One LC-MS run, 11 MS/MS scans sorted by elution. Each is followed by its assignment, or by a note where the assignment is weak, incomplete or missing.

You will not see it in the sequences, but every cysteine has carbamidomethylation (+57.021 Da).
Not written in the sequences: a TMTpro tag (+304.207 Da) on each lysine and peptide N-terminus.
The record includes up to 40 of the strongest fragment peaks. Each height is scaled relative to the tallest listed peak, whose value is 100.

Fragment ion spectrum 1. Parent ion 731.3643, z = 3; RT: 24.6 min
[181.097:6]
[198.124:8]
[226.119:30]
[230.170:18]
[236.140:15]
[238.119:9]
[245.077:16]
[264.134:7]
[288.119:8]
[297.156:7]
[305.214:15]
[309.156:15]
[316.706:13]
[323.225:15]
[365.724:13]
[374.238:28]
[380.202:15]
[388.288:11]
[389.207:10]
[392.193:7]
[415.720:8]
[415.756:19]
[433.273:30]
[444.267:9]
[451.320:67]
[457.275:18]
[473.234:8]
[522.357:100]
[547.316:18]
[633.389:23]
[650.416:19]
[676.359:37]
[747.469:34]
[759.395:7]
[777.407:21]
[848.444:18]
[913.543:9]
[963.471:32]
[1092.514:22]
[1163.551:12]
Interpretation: QNETADEATT(ph)PQAK, probability 90% / QNETADEAT(ph)TPQAK, probability 5%
Positional isomers that this scan does not fully resolve.
Molecular formula: C76[13C]14H149N20[15N]4O36P
Order not fixed by the main ion series: T9-T10
Marked peaks (first sequence):
[181.097:6] (?)
[198.124:8] (int PQ-CO)
[226.119:30] (int PQ)
[230.170:18] (?)
[236.140:15] (?)
[238.119:9] (?)
[245.077:16] (int DE)
[264.134:7] (?)
[288.119:8] (int TAD)
[297.156:7] (int PQA)
[305.214:15] (intact tag)
[309.156:15] (?)
[316.706:13] (?)
[323.225:15] (?)
[365.724:13] (y4-NH3^2+)
[374.238:28] (y4^2+)
[380.202:15] (?)
[388.288:11] (?)
[389.207:10] (?)
[392.193:7] (?)
[415.720:8] (?)
[415.756:19] (y5-H3PO4^2+)
[433.273:30] (b1)
[444.267:9] (?)
[451.320:67] (y1)
[457.275:18] (?)
[473.234:8] (?)
[522.357:100] (y2)
[547.316:18] (b2)
[633.389:23] (y3-NH3)
[650.416:19] (y3)
[676.359:37] (b3)
[747.469:34] (y4)
[759.395:7] (b4-H2O)
[777.407:21] (b4)
[848.444:18] (b5)
[913.543:9] (?)
[963.471:32] (b6)
[1092.514:22] (b7)
[1163.551:12] (b8)

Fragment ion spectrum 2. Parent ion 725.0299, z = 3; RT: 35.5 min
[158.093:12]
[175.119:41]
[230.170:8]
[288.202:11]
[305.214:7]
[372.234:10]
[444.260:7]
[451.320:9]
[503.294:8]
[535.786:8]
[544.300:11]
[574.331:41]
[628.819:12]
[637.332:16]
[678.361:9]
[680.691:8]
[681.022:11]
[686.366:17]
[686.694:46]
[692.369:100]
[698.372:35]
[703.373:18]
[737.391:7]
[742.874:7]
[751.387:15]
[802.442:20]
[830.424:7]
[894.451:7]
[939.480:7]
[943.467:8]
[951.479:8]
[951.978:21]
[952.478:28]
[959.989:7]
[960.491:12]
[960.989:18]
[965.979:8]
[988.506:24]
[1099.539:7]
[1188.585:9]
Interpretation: RRGS(ph)GSAEGEVEASQLR, probability 85% / RRGSGS(ph)AEGEVEASQLR, probability 15%
Positional isomers that this scan does not fully resolve.
Molecular formula: C78[13C]7H147N28[15N]2O34P
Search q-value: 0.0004
Order not fixed by the main ion series: R1-S6, A7-E8, G9-E10, S14-Q15
Marked peaks (first sequence):
[158.093:12] (y1-NH3)
[175.119:41] (y1)
[230.170:8] (?)
[288.202:11] (y2)
[305.214:7] (intact tag)
[372.234:10] (b4-H3PO4^2+)
[444.260:7] (b6-H3PO4^2+)
[451.320:9] (?)
[503.294:8] (y4)
[535.786:8] (?)
[544.300:11] (b8-H3PO4^2+)
[574.331:41] (y5)
[628.819:12] (?)
[637.332:16] (b10-H3PO4^2+)
[678.361:9] (?)
[680.691:8] (?)
[681.022:11] (?)
[686.366:17] (?)
[686.694:46] (?)
[692.369:100] (parent-H3PO4^3+)
[698.372:35] (?)
[703.373:18] (y6)
[737.391:7] (?)
[742.874:7] (?)
[751.387:15] (b12-H3PO4^2+)
[802.442:20] (y7)
[830.424:7] (b14-H3PO4^2+)
[894.451:7] (b15-H3PO4^2+)
[939.480:7] (?)
[943.467:8] (?)
[951.479:8] (?)
[951.978:21] (?)
[952.478:28] (?)
[959.989:7] (?)
[960.491:12] (?)
[960.989:18] (?)
[965.979:8] (?)
[988.506:24] (y9)
[1099.539:7] (y10-H2O)
[1188.585:9] (y11)

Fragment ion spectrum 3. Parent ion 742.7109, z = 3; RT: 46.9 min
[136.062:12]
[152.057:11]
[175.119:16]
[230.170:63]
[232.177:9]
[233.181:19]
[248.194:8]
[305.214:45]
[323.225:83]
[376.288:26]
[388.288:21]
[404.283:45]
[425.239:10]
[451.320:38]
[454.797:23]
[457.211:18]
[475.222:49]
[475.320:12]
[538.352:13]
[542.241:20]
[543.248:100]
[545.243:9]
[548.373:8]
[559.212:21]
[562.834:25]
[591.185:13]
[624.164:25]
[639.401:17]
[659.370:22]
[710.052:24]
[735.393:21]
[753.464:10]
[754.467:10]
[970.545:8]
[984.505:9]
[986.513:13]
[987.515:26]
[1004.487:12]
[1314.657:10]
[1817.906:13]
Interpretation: VAS(ph)DTEDTDRITSK, probability 98%
Molecular formula: C77[13C]14H155N20[15N]4O37P
Order not fixed by the main ion series: S3-D4, T5-D7, T8-D9, R10-I11
Marked peaks:
[136.062:12] (?)
[152.057:11] (?)
[175.119:16] (?)
[230.170:63] (?)
[232.177:9] (?)
[233.181:19] (?)
[248.194:8] (?)
[305.214:45] (intact tag)
[323.225:83] (?)
[376.288:26] (a1)
[388.288:21] (?)
[404.283:45] (b1)
[425.239:10] (?)
[451.320:38] (y1)
[454.797:23] (y5^2+)
[457.211:18] (?)
[475.222:49] (?)
[475.320:12] (b2)
[538.352:13] (y2)
[542.241:20] (?)
[543.248:100] (?)
[545.243:9] (?)
[548.373:8] (?)
[559.212:21] (?)
[562.834:25] (y7^2+)
[591.185:13] (?)
[624.164:25] (?)
[639.401:17] (y3)
[659.370:22] (b4-H3PO4)
[710.052:24] (parent-H3PO4^3+)
[735.393:21] (y10^2+)
[753.464:10] (?)
[754.467:10] (?)
[970.545:8] (?)
[984.505:9] (?)
[986.513:13] (?)
[987.515:26] (?)
[1004.487:12] (b7-H3PO4)
[1314.657:10] (?)
[1817.906:13] (?)

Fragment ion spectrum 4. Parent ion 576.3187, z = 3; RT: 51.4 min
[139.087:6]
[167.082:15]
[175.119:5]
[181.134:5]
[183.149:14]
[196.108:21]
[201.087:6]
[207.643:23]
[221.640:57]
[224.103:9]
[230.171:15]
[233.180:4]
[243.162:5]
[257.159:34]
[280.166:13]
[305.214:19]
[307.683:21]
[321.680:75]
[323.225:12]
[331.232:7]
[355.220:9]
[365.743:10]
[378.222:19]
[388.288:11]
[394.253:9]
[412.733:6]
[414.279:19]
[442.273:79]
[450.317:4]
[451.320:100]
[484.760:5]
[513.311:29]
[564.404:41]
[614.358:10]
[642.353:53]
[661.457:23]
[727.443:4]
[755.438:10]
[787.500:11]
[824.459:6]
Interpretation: HAELSGS(ph)PLK, probability 85% / HAELS(ph)GSPLK, probability 10%
Positional isomers that this scan does not fully resolve.
Molecular formula: C61[13C]14H126N15[15N]4O24P
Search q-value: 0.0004
Order not fixed by the main ion series: S5-S7
Marked peaks (first sequence):
[139.087:6] (?)
[167.082:15] (?)
[175.119:5] (?)
[181.134:5] (?)
[183.149:14] (?)
[196.108:21] (?)
[201.087:6] (int AE)
[207.643:23] (?)
[221.640:57] (b1^2+)
[224.103:9] (?)
[230.171:15] (?)
[233.180:4] (?)
[243.162:5] (?)
[257.159:34] (b2^2+)
[280.166:13] (?)
[305.214:19] (intact tag)
[307.683:21] (?)
[321.680:75] (b3^2+)
[323.225:12] (?)
[331.232:7] (y3^2+)
[355.220:9] (?)
[365.743:10] (y4-H3PO4^2+)
[378.222:19] (b4^2+)
[388.288:11] (?)
[394.253:9] (y5-H3PO4^2+)
[412.733:6] (b5-H2O^2+)
[414.279:19] (a1)
[442.273:79] (b1)
[450.317:4] (?)
[451.320:100] (y1)
[484.760:5] (b7-H3PO4^2+)
[513.311:29] (b2)
[564.404:41] (y2)
[614.358:10] (a3)
[642.353:53] (b3)
[661.457:23] (y3)
[727.443:4] (a4)
[755.438:10] (b4)
[787.500:11] (y5-H3PO4)
[824.459:6] (b5-H2O)

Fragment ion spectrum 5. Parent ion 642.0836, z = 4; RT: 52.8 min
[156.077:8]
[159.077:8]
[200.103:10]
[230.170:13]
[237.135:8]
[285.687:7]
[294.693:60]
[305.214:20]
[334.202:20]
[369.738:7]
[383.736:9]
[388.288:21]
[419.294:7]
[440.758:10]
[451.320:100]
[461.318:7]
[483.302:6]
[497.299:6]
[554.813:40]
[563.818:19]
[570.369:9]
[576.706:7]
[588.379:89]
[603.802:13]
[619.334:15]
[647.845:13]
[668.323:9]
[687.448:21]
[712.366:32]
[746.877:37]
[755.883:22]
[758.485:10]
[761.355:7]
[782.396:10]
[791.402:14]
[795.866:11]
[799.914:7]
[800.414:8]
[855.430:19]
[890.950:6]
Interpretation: RHS(ph)VNLDEGESAQAVHK, probability 99%
Molecular formula: C93[13C]14H176N29[15N]4O37P
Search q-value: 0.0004
Order not fixed by the main ion series: H2-D7, G9-E10, S11-Q13
Marked peaks:
[156.077:8] (?)
[159.077:8] (int SA)
[200.103:10] (int AQ)
[230.170:13] (?)
[237.135:8] (int VH)
[285.687:7] (?)
[294.693:60] (y2^2+)
[305.214:20] (intact tag)
[334.202:20] (b3-H3PO4^2+)
[369.738:7] (?)
[383.736:9] (b4-H3PO4^2+)
[388.288:21] (?)
[419.294:7] (?)
[440.758:10] (b5-H3PO4^2+)
[451.320:100] (y1)
[461.318:7] (b1)
[483.302:6] (?)
[497.299:6] (b6-H3PO4^2+)
[554.813:40] (b7-H3PO4^2+)
[563.818:19] (?)
[570.369:9] (y2-H2O)
[576.706:7] (?)
[588.379:89] (y2)
[603.802:13] (b7^2+)
[619.334:15] (b8-H3PO4^2+)
[647.845:13] (b9-H3PO4^2+)
[668.323:9] (b8^2+)
[687.448:21] (y3)
[712.366:32] (b10-H3PO4^2+)
[746.877:37] (?)
[755.883:22] (b11-H3PO4^2+)
[758.485:10] (y4)
[761.355:7] (b10^2+)
[782.396:10] (?)
[791.402:14] (b12-H3PO4^2+)
[795.866:11] (b11-H2O^2+)
[799.914:7] (?)
[800.414:8] (?)
[855.430:19] (b13-H3PO4^2+)
[890.950:6] (b14-H3PO4^2+)

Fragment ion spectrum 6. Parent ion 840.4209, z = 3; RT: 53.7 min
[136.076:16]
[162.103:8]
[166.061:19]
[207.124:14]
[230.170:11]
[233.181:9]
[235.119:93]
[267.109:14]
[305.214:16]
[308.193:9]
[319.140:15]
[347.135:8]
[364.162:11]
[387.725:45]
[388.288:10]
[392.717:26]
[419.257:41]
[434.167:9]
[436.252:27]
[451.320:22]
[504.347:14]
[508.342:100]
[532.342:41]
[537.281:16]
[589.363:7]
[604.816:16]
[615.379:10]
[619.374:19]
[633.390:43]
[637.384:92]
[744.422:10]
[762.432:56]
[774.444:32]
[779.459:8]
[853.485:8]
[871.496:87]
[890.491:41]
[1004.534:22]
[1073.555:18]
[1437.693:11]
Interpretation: NLTEQNS(ph)YSNIPHEGK, probability 90% / NLTEQNSYS(ph)NIPHEGK, probability 10%
Positional isomers that this scan does not fully resolve.
Molecular formula: C93[13C]14H170N25[15N]4O38P
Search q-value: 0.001
Order not fixed by the main ion series: S7-I11
Marked peaks (first sequence):
[136.076:16] (Imm-Y)
[162.103:8] (?)
[166.061:19] (?)
[207.124:14] (int PH-CO)
[230.170:11] (?)
[233.181:9] (?)
[235.119:93] (int PH)
[267.109:14] (int HE)
[305.214:16] (intact tag)
[308.193:9] (?)
[319.140:15] (?)
[347.135:8] (?)
[364.162:11] (int PHE)
[387.725:45] (y4^2+)
[388.288:10] (?)
[392.717:26] (?)
[419.257:41] (b1)
[434.167:9] (?)
[436.252:27] (y5^2+)
[451.320:22] (y1)
[504.347:14] (a2)
[508.342:100] (y2)
[532.342:41] (b2)
[537.281:16] (?)
[589.363:7] (?)
[604.816:16] (?)
[615.379:10] (b3-H2O)
[619.374:19] (y3-H2O)
[633.390:43] (b3)
[637.384:92] (y3)
[744.422:10] (b4-H2O)
[762.432:56] (b4)
[774.444:32] (y4)
[779.459:8] (?)
[853.485:8] (y5-H2O)
[871.496:87] (y5)
[890.491:41] (b5)
[1004.534:22] (b6)
[1073.555:18] (b7-H3PO4)
[1437.693:11] (b10-H3PO4)

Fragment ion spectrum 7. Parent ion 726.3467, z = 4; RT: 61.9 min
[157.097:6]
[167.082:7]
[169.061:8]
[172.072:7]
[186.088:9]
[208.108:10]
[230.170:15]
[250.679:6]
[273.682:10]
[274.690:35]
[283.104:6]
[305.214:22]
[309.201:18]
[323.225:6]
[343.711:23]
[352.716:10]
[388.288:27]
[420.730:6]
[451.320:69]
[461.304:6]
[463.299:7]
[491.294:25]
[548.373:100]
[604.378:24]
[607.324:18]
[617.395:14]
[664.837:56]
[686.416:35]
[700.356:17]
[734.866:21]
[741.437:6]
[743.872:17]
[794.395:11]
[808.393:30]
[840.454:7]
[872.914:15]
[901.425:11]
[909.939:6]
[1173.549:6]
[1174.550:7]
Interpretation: WLHSGRGDDASEEGQNGSS(ph)PK, probability 99%
Molecular formula: C106[13C]14H187N32[15N]4O45P
Order not fixed by the main ion series: S4-D8, Q15-S19
Marked peaks:
[157.097:6] (?)
[167.082:7] (?)
[169.061:8] (?)
[172.072:7] (int NG)
[186.088:9] (int GQ)
[208.108:10] (?)
[230.170:15] (?)
[250.679:6] (?)
[273.682:10] (?)
[274.690:35] (y2^2+)
[283.104:6] (?)
[305.214:22] (intact tag)
[309.201:18] (y3-H3PO4^2+)
[323.225:6] (?)
[343.711:23] (?)
[352.716:10] (y4-H3PO4^2+)
[388.288:27] (?)
[420.730:6] (?)
[451.320:69] (y1)
[461.304:6] (?)
[463.299:7] (a1)
[491.294:25] (b1)
[548.373:100] (y2)
[604.378:24] (b2)
[607.324:18] (b8^2+)
[617.395:14] (y3-H3PO4)
[664.837:56] (b9^2+)
[686.416:35] (?)
[700.356:17] (b10^2+)
[734.866:21] (b11-H2O^2+)
[741.437:6] (b3)
[743.872:17] (b11^2+)
[794.395:11] (?)
[808.393:30] (b12^2+)
[840.454:7] (?)
[872.914:15] (b13^2+)
[901.425:11] (b14^2+)
[909.939:6] (?)
[1173.549:6] (?)
[1174.550:7] (?)

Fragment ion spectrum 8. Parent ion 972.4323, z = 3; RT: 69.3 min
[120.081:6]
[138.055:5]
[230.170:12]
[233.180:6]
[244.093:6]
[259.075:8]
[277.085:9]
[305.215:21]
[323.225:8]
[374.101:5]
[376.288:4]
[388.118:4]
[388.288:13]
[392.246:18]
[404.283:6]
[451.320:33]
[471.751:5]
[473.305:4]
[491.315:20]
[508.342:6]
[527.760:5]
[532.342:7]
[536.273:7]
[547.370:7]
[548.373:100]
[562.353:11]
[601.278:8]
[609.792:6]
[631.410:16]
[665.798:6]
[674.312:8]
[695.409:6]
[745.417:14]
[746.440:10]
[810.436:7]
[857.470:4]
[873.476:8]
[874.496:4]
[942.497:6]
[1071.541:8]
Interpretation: SVAS(ph)NQS(ph)EMEYSSLQDM(ox)PK, probability 30% / SVAS(ph)NQSEMEYSS(ph)LQDM(ox)PK, probability 25% / SVAS(ph)NQSEMEYS(ph)SLQDM(ox)PK, probability 20% / SVAS(ph)NQSEMEY(ph)SSLQDM(ox)PK, probability 10%
Positional isomers that this scan does not fully resolve.
Marked peaks (first sequence):
[120.081:6] (?)
[138.055:5] (?)
[230.170:12] (?)
[233.180:6] (?)
[244.093:6] (int QD)
[259.075:8] (?)
[277.085:9] (?)
[305.215:21] (intact tag)
[323.225:8] (?)
[374.101:5] (?)
[376.288:4] (?)
[388.118:4] (?)
[388.288:13] (?)
[392.246:18] (b1)
[404.283:6] (?)
[451.320:33] (y1)
[471.751:5] (?)
[473.305:4] (b2-H2O)
[491.315:20] (b2)
[508.342:6] (?)
[527.760:5] (?)
[532.342:7] (?)
[536.273:7] (?)
[547.370:7] (?)
[548.373:100] (y2)
[562.353:11] (b3)
[601.278:8] (?)
[609.792:6] (?)
[631.410:16] (y3-CH4SO)
[665.798:6] (?)
[674.312:8] (?)
[695.409:6] (y3)
[745.417:14] (b5-H3PO4)
[746.440:10] (y4-CH4SO)
[810.436:7] (y4)
[857.470:4] (?)
[873.476:8] (b6-H3PO4)
[874.496:4] (y5-CH4SO)
[942.497:6] (?)
[1071.541:8] (?)

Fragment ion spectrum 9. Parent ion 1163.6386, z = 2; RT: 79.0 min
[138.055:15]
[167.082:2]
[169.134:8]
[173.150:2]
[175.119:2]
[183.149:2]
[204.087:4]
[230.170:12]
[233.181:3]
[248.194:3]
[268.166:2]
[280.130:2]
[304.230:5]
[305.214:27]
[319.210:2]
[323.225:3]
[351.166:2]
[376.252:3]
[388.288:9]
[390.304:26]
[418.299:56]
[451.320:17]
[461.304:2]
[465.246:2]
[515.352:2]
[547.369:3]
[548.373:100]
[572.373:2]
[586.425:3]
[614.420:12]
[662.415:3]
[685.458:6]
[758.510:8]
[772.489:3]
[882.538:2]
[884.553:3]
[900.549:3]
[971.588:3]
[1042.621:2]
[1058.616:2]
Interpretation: LPVASQASQGTGS(ph)PIPK, probability 95% / LPVASQASQGT(ph)GSPIPK, probability 5%
Positional isomers that this scan does not fully resolve.
Molecular formula: C87[13C]14H171N22[15N]4O33P
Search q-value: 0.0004
Order not fixed by the main ion series: Q9-S13, P14-I15
Marked peaks (first sequence):
[138.055:15] (?)
[167.082:2] (?)
[169.134:8] (?)
[173.150:2] (?)
[175.119:2] (?)
[183.149:2] (?)
[204.087:4] (?)
[230.170:12] (?)
[233.181:3] (?)
[248.194:3] (?)
[268.166:2] (int PVA)
[280.130:2] (?)
[304.230:5] (?)
[305.214:27] (intact tag)
[319.210:2] (?)
[323.225:3] (?)
[351.166:2] (?)
[376.252:3] (?)
[388.288:9] (?)
[390.304:26] (a1)
[418.299:56] (b1)
[451.320:17] (y1)
[461.304:2] (?)
[465.246:2] (?)
[515.352:2] (b2)
[547.369:3] (?)
[548.373:100] (y2)
[572.373:2] (?)
[586.425:3] (a3)
[614.420:12] (b3)
[662.415:3] (?)
[685.458:6] (b4)
[758.510:8] (y4)
[772.489:3] (b5)
[882.538:2] (b6-H2O)
[884.553:3] (y6-H3PO4)
[900.549:3] (b6)
[971.588:3] (b7)
[1042.621:2] (y8-H3PO4)
[1058.616:2] (b8)

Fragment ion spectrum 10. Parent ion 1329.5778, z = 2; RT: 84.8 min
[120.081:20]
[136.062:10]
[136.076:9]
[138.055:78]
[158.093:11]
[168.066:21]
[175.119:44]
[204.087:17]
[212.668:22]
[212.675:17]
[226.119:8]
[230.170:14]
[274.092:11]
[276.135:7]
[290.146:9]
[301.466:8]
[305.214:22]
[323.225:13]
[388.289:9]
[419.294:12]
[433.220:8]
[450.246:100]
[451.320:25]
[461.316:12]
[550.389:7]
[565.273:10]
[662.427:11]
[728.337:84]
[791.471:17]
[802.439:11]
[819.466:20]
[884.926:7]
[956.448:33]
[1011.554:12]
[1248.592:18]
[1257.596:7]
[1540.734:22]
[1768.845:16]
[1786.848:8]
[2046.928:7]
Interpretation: RSAAEM(ox)YGSS(ph)FDLDYDFQR, probability 40% / RSAAEM(ox)YGS(ph)SFDLDYDFQR, probability 40% / RSAAEM(ox)Y(ph)GSSFDLDYDFQR, probability 5%
Positional isomers that this scan does not fully resolve.
Marked peaks (first sequence):
[120.081:20] (Imm-F)
[136.062:10] (?)
[136.076:9] (Imm-Y)
[138.055:78] (?)
[158.093:11] (y1-NH3)
[168.066:21] (?)
[175.119:44] (y1)
[204.087:17] (?)
[212.668:22] (?)
[212.675:17] (?)
[226.119:8] (?)
[230.170:14] (?)
[274.092:11] (?)
[276.135:7] (int FQ)
[290.146:9] (?)
[301.466:8] (?)
[305.214:22] (intact tag)
[323.225:13] (?)
[388.289:9] (?)
[419.294:12] (?)
[433.220:8] (y3-NH3)
[450.246:100] (y3)
[451.320:25] (?)
[461.316:12] (b1)
[550.389:7] (?)
[565.273:10] (y4)
[662.427:11] (?)
[728.337:84] (y5)
[791.471:17] (a5)
[802.439:11] (b5-NH3)
[819.466:20] (b5)
[884.926:7] (?)
[956.448:33] (y7)
[1011.554:12] (?)
[1248.592:18] (?)
[1257.596:7] (?)
[1540.734:22] (?)
[1768.845:16] (?)
[1786.848:8] (?)
[2046.928:7] (?)

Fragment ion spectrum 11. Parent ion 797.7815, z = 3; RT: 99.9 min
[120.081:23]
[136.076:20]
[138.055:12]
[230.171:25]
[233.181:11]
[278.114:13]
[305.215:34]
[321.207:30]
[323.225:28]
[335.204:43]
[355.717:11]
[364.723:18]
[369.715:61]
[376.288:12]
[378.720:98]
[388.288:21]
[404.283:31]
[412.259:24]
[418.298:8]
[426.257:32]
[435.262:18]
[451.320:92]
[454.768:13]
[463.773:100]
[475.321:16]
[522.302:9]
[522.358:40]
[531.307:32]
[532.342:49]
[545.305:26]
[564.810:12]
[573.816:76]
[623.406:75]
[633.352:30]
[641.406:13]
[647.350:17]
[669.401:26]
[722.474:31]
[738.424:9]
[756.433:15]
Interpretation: VAGHSLGYGFVNYVTAK, probability 99%
Molecular formula: C99[13C]14H173N23[15N]4O29
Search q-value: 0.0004
Order not fixed by the main ion series: V11-Y13
Marked peaks:
[120.081:23] (Imm-F)
[136.076:20] (Imm-Y)
[138.055:12] (?)
[230.171:25] (?)
[233.181:11] (?)
[278.114:13] (int NY)
[305.215:34] (intact tag)
[321.207:30] (?)
[323.225:28] (?)
[335.204:43] (b4^2+)
[355.717:11] (?)
[364.723:18] (?)
[369.715:61] (b5-H2O^2+)
[376.288:12] (a1)
[378.720:98] (b5^2+)
[388.288:21] (?)
[404.283:31] (b1)
[412.259:24] (?)
[418.298:8] (?)
[426.257:32] (b6-H2O^2+)
[435.262:18] (b6^2+)
[451.320:92] (y1)
[454.768:13] (b7-H2O^2+)
[463.773:100] (b7^2+)
[475.321:16] (b2)
[522.302:9] (?)
[522.358:40] (y2)
[531.307:32] (?)
[532.342:49] (b3)
[545.305:26] (b8^2+)
[564.810:12] (b9-H2O^2+)
[573.816:76] (b9^2+)
[623.406:75] (y3)
[633.352:30] (?)
[641.406:13] (a4)
[647.350:17] (b10^2+)
[669.401:26] (b4)
[722.474:31] (y4)
[738.424:9] (b5-H2O)
[756.433:15] (b5)

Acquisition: The biological source of the sample is Mus musculus. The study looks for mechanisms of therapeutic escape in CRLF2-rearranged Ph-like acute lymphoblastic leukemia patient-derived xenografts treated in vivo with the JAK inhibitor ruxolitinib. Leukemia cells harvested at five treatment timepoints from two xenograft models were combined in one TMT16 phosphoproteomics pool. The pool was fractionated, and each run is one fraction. Recorded for this sample: run type: fraction series; material: leukemia cells from xenograft; health: CRLF2-rearranged Ph-like B-cell acute lymphoblastic leukemia; treatment: ruxolitinib in vivo; extract: TiO2 phosphopeptide enrichment; mixed channels: ruxolitinib 0, 3, 7, 28, 56 days in two xenograft models; fraction: 17. The digesting enzyme was trypsin. The peptide ions were fragmented by HCD; the mass spectrometer was Q Exactive HF.